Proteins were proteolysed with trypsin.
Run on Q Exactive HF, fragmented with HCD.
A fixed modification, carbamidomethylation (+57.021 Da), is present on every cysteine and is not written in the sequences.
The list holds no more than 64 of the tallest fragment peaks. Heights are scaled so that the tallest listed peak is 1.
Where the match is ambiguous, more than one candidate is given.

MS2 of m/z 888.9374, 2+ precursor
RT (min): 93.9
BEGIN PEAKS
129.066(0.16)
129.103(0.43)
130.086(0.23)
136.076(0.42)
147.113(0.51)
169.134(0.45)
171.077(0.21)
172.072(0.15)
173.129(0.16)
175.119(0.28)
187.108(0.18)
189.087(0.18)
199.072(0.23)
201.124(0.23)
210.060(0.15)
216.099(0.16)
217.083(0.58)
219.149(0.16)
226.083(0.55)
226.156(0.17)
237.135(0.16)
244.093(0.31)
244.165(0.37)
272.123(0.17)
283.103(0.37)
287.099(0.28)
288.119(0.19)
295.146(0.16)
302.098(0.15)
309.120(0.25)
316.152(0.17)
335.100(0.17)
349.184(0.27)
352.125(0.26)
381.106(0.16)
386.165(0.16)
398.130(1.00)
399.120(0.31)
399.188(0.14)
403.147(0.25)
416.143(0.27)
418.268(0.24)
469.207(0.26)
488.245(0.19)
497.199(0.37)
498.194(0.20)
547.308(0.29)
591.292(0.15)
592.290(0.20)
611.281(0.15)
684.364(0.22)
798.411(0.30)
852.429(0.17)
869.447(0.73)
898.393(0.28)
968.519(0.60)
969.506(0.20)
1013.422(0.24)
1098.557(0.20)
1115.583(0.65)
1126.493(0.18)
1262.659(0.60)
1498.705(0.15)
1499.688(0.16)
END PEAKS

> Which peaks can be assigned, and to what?
147.113 (y1 +K); 418.268 (y4 +GTI); 547.308 (y5 +E); 684.364 (y6 +H); 798.411 (y7 +N); 869.447 (y8 +A); 968.519 (y9 +V); 1115.583 (y10 +F); 1262.659 (y11 +F); 244.093 (b2 +EN); 416.143 (b4 +GD); 129.103 (y1-H2O); 130.086 (y1-NH3); 852.429 (y8-NH3); 1098.557 (y10-NH3); 226.083 (b2-H2O); 283.103 (b3-H2O); 398.130 (b4-H2O); 399.120 (b4-NH3); 497.199 (b5-H2O); 216.099 (a2); 172.072 (internal-NG); 272.123 (internal-GDV); 287.099 (internal-NGD); 288.119 (internal-EGT); 295.146 (internal-FF); 386.165 (internal-NGDV)

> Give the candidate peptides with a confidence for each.
ENGDVFFVANHEGTIK [near certain]

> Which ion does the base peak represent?
The peak at m/z 398.130 is assigned to b4-H2O, which represents the first 4 residues (ENGD), charge 1+ after loss of water.